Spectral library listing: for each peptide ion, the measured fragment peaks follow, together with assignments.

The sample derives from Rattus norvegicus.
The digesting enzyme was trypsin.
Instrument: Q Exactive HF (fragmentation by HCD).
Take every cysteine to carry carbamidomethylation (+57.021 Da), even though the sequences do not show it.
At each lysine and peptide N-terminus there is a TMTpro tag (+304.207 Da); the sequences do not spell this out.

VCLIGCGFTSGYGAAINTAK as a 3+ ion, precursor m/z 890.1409
120.0811	46	imm(F)
136.0758	33	imm(Y)
171.0765	9	?
184.0717	11	?
199.1077	20	?
209.8388	15	?
221.0921	9	int GY
230.1702	25	?
233.1802	10	?
305.2142	28	intact tag
339.2021	10	?
376.2878	13	a1
388.2877	10	?
395.7441	27	?
404.2826	45	b1
424.2549	17	?
451.3197	83	y1
452.2827	13	y6-H2O^2+
487.2768	17	?
522.3571	52	y2
564.3134	55	b2
623.4046	31	y3
649.4025	23	a3
656.8392	13	?
677.3975	100	b3
719.4380	12	y4-H2O
720.4200	15	y4-NH3
737.4476	51	y4
762.4868	12	a4
790.4816	93	b4
847.5029	33	b5
850.5314	18	y5
921.5688	13	y6
1007.5338	25	b6
1064.5548	36	b7
1211.6232	17	b8
1618.8081	12	?
1621.8193	10	?
1622.8235	12	?
1623.8263	14	?
Confidence in the match: 99%

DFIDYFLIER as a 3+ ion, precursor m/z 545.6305
120.0811	87	imm(F)
136.0758	100	imm(Y)
158.0925	8	y1-NH3
175.1191	55	y1
199.1806	9	int LI-CO
215.1392	5	int IE-CO
226.1186	4	?
227.1754	5	int LI
230.1703	6	?
233.1648	14	int FI-CO
243.1339	7	int IE
251.1027	16	int DY-CO
261.1598	9	int FI
269.1244	12	?
279.0975	10	int DY
283.1440	10	int YF-CO
287.1349	13	y2-NH3
304.0244	6	?
304.1615	14	y2
305.2144	4	intact tag
311.1389	9	int YF
400.2191	7	y3-NH3
404.2827	6	?
417.2455	34	y3
419.2373	5	?
420.2413	85	b1
426.1656	9	int DYF
451.3203	4	?
530.3300	46	y4
539.3152	27	a2
566.3062	4	?
567.3099	71	b2
652.3991	5	a3
677.3983	34	y5
680.3939	11	b3
794.4178	4	?
795.4210	58	b4
840.4616	15	y6
955.4888	11	y7
958.4849	5	b5
Confidence in the match: 99%

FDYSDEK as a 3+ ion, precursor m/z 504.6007
120.0810	60	imm(F)
136.0757	100	imm(Y)
158.0924	12	?
159.0918	10	?
175.1189	55	?
211.0482	11	?
217.0818	8	?
230.1701	24	?
233.1801	9	?
235.1186	12	?
271.1752	9	?
276.1664	12	?
288.2027	11	?
304.0257	9	?
305.2141	48	intact tag
313.1746	9	?
323.2245	27	?
364.2509	8	?
368.2286	8	?
376.2509	10	?
376.2877	10	?
388.2875	13	?
389.2502	11	?
404.2825	25	?
418.2978	13	?
424.2874	11	a1
433.2726	10	?
451.3195	72	y1
452.2824	41	b1
469.3093	13	?
549.2813	11	?
562.3533	9	y2-H2O
567.3093	74	b2
580.3403	23	?
580.3626	9	y2
618.3531	11	?
636.3130	16	?
642.4294	8	?
643.4319	9	?
722.3936	13	?
Confidence in the match: 90%

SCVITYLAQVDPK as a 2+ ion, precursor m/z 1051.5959
120.0810	12	?
136.0757	11	imm(Y)
138.0549	8	?
159.0917	6	?
175.1190	13	?
209.9845	10	?
209.9909	9	?
230.1701	28	?
233.1803	9	?
304.0243	10	?
305.2142	30	intact tag
323.2243	6	?
348.2560	10	?
374.2009	7	?
376.2514	16	?
388.2876	11	?
392.2460	12	b1
415.7198	7	?
424.7245	10	?
434.2566	12	?
447.2878	6	?
450.2305	13	?
451.3196	38	y1
494.7552	6	?
548.3725	100	y2
552.2770	25	b2
560.3727	6	?
623.3503	14	a3
631.4092	7	?
633.3527	14	?
635.4048	16	?
651.3452	30	b3
663.3994	7	y3
747.3958	6	?
764.4293	20	b4
847.4669	7	b5-H2O
865.4765	13	b5
922.4558	7	?
1011.5330	7	?
1142.6249	6	?
Confidence in the match: 99%

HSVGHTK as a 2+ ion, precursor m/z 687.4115
167.0930	12	int GH-CO
175.1192	20	?
195.0876	15	int GH
230.1703	57	?
233.1804	19	?
248.1939	16	?
304.0237	68	?
305.2147	59	intact tag
323.2254	12	?
338.2354	12	?
388.2864	12	?
414.2786	69	a1
442.2732	100	b1
451.3200	79	y1
501.3099	15	a2
511.2952	28	b2-H2O
529.3055	97	b2
552.3679	95	y2
600.3790	24	a3
610.3627	22	b3-H2O
623.3146	24	?
628.3730	39	b3
671.4150	19	y3-H2O
685.3969	35	b4
689.4267	51	y3
746.4481	60	y4
794.4599	45	a5
822.4543	33	b5
845.5155	14	y5
895.5066	12	?
932.5483	31	y6
1069.6052	11	?
1144.6484	12	?
1195.6577	11	?
1200.6846	11	?
1212.6743	22	?
1213.6713	27	?
1216.6945	32	?
1217.6938	37	?
1218.6951	49	?
Confidence in the match: 99%